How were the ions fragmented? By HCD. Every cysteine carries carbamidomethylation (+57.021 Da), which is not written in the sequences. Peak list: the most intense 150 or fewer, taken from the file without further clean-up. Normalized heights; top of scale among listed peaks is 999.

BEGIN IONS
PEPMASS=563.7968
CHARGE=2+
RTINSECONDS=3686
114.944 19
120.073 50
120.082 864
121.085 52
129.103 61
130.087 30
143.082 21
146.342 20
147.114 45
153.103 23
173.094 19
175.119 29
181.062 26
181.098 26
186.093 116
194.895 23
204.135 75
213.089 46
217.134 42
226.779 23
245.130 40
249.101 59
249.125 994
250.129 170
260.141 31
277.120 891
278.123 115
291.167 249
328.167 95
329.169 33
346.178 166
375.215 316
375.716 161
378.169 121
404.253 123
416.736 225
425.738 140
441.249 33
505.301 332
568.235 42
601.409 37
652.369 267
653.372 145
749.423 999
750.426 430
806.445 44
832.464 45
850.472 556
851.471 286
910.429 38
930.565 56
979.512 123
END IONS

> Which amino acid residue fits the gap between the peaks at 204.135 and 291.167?
The distance between the peaks is 87.032, which fits the residue mass of serine (S), 87.032.

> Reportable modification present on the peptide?
No, none.

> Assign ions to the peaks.
y1 at 147.114; y2 at 204.135; y3 at 291.167; y4 at 404.253; y5 at 505.301; y6 at 652.369; y7 at 749.423; y7²⁺ at 375.215; y8 at 850.472; y8²⁺ at 425.738; y9 at 979.512; b2 at 277.120; b3 at 378.169; y1-H2O at 129.103; y1-NH3 at 130.087; y8-H2O at 832.464; y8-H2O²⁺ at 416.736; a2 at 249.125; internal PF-CO at 217.134; internal PF at 245.130; internal TPF-H2O at 328.167; internal TPF at 346.178; imm F at 120.082; imm F+i at 121.085; a2+i at 250.129; b2+i at 278.123; internal TPF-H2O+i at 329.169; y7²⁺+i at 375.716; y6+i at 653.372; y7+i at 750.426; y8+i at 851.471

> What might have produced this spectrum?
FETPFTLSGK (confidence 99%)